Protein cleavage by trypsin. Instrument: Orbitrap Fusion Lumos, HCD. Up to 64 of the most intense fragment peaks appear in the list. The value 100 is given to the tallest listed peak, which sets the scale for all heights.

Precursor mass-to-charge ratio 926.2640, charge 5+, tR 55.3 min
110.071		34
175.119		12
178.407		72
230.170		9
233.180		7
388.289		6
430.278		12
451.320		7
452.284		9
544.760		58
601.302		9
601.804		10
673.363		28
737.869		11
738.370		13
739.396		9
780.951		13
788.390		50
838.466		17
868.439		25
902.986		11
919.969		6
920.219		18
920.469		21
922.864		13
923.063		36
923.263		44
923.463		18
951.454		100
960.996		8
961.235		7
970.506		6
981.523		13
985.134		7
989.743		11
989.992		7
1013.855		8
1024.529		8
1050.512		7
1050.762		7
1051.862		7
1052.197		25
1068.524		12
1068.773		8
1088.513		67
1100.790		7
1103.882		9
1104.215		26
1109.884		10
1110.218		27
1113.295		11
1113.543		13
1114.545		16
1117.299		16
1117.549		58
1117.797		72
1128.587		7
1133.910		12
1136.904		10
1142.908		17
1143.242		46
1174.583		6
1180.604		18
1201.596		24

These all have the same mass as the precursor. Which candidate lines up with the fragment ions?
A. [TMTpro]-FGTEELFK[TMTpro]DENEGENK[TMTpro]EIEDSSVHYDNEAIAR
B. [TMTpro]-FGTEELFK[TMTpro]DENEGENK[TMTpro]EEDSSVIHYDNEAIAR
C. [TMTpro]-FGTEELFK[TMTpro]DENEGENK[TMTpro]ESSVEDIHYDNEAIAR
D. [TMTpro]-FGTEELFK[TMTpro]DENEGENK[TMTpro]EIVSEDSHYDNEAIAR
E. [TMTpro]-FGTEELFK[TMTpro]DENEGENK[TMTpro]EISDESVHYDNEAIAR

The peptide is [TMTpro]-FGTEELFK[TMTpro]DENEGENK[TMTpro]EEDSSVIHYDNEAIAR (B). Matched b and y ion counts: 20 for A, 25 for B, 23 for C, 20 for D and 20 for E.

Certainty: very high, 99%
Fragment assignments: 951.454 (y(8)) | 1088.513 (y(9)) | 544.760 (y(9) 2+) | 788.390 (y(7)) | 1143.242 (b(22) 3+ M+1) | 923.263 (prec-NH3 5+ M+2) | 923.063 (prec-NH3 5+ M+1) | 110.071 (Imm-H) | 673.363 (y(6)) | 1110.218 (b(21) 3+ M+1) | 868.439 (b(5)) | 1052.197 (b(19) 3+ M+1) | 1201.596 (y(10)) | 1180.604 (b(23) 3+) | 923.463 (prec-NH3 5+ M+3) | 838.466 (b(9) 2+) | 1142.908 (b(22) 3+) | 780.951 (b(8) 2+) | 981.523 (b(6)) | 922.864 (prec-NH3 5+) | 738.370 (y(13) 2+ M+1) | 430.278 (y(4)) | 175.119 (y(1)) | 902.986 (b(10) 2+) | 737.869 (y(13) 2+) | 1109.884 (b(21) 3+) | 601.804 (y(10) 2+ M+1) | 739.396 (b(4)) | 601.302 (y(10) 2+) | 452.284 (b(1)) | 1024.529 (b(12) 2+) | 1051.862 (b(19) 3+) | 1128.587 (b(7)) | 1174.583 (b(15) 2+) | 970.506 (b(17) 3+)